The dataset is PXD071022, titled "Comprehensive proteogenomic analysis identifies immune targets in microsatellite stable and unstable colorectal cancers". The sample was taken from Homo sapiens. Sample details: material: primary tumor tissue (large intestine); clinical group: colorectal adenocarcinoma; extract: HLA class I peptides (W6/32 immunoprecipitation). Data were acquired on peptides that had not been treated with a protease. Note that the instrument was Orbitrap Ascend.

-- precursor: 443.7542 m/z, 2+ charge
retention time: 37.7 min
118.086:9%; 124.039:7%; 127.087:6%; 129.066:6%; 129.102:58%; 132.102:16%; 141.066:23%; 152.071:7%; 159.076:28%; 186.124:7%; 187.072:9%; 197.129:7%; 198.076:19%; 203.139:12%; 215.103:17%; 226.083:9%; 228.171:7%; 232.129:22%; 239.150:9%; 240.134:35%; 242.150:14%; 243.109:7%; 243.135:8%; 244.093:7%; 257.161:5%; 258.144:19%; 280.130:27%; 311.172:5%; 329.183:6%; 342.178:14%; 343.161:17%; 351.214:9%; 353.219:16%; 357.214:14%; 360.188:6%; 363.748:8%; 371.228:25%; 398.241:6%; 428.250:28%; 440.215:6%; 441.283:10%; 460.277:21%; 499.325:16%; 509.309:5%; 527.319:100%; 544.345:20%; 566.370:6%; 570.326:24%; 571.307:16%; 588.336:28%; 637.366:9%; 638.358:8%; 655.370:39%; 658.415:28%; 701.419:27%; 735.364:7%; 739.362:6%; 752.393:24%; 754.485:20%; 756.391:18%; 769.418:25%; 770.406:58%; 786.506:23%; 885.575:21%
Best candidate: KEIGVQNV
Confidence in the match: near certain
Formula: C38H67N11O13 | Precursor mass error: +2.1 ppm | Bonds covered: 6 of 7 | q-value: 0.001 | Order not fixed by the main ion series: K1-E2
Peak annotations: 118.09 y1, 215.10 y2-NH3, 232.13 y2, 240.13 b2-H2O, 258.14 b2, 342.18 y3-H2O, 343.16 y3-NH3, 353.22 b3-H2O, 360.19 y3, 371.23 b3, 398.24 internal-IGVQ, 428.25 b4, 499.33 a5, 509.31 b5-H2O, 527.32 b5, 637.37 b6-H2O, 752.39 b7-NH3, 769.42 b7